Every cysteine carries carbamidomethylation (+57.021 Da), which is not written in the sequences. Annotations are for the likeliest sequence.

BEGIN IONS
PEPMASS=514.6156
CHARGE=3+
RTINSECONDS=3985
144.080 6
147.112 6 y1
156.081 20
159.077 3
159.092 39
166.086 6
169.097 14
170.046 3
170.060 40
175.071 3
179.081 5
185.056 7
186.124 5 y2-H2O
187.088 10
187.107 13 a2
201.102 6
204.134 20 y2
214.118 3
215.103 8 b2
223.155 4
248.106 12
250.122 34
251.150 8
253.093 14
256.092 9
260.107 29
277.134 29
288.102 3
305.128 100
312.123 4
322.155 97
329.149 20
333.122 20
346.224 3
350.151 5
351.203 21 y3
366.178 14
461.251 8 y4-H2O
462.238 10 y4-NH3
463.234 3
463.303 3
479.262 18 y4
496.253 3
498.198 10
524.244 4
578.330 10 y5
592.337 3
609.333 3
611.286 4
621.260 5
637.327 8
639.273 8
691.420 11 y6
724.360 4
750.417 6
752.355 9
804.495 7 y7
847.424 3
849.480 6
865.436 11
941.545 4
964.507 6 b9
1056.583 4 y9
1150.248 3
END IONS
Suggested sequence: VDSALDHLLVQFGK, very high, 99%
PTMs: none; Formula: C70H112N18O21; Theoretical neutral mass: 1540.8249 Da; Intensity explained: 18%; Backbone bonds with an ion: 9 of 13; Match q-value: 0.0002

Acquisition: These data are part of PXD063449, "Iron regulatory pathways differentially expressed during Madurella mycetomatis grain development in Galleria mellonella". Sample source (organism): Madurella mycetomatis. The sample: strain: MM55; material: mycelia; treatment: iron limitation; time: 7 days; medium: iron-deplete yeast nitrogen base with glucose and glutamine, pH 6.5; extract: SDS lysate, FASP tryptic digest. The sample was digested using trypsin. Peptides were fragmented with HCD and the spectra were recorded on Q Exactive.